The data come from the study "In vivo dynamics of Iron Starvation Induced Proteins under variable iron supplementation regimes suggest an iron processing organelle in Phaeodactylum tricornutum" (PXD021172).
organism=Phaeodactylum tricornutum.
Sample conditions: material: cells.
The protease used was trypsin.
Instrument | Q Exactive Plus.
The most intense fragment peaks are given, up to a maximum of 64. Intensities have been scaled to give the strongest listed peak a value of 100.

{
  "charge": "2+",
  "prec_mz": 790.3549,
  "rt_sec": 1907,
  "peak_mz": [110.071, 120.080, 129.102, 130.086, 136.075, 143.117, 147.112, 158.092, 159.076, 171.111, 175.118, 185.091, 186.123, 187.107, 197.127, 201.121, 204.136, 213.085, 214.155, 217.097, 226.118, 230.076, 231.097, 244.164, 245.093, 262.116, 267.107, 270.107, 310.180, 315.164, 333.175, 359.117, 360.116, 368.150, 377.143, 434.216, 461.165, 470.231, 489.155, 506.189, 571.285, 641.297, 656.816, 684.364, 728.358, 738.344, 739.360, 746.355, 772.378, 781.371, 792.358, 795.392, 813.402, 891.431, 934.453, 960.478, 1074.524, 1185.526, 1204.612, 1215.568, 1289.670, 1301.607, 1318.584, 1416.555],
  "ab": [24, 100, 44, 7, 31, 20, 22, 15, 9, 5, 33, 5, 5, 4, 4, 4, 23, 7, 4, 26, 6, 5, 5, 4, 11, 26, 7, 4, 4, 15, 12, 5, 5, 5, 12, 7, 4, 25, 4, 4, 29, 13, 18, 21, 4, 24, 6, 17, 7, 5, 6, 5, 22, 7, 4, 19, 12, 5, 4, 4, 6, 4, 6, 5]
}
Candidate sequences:
1) FNDENFELTHEGK	0.99
Calculated monoisotopic mass: 1578.6951 Da
Intensity explained: 59%
From protein: Peptidyl-prolyl cis-trans isomerase (PHATRDRAFT_34933, B7FX39)
Position in protein: 83-95
Species: Phaeodactylum tricornutum
Neutral mass: 1578.695 Da
Order not fixed by the main ion series: F1-N2
Identified fragments: 120.080 is imm. F | 129.102 is y1-H2O | 571.285 is y5 | 262.116 is b2 | 470.231 is y4 | 110.071 is imm. H | 204.136 is y2 | 147.112 is y1 | 813.402 is y7 | 684.364 is y6 | 960.478 is y8 | 315.164 is y3-H2O | 377.143 is b3 | 1074.524 is y9 | 333.175 is y3 | 245.093 is b2-NH3 | 130.086 is y1-NH3 | 267.107 is internal-HE | 1318.584 is y11 | 230.076 is internal-ND | 359.117 is internal-NDE | 1416.555 is b12-NH3 | 360.116 is b3-NH3 | 186.123 is y2-H2O | 795.392 is y7-H2O | 187.107 is y2-NH3 | 489.155 is b4-NH3 | 506.189 is b4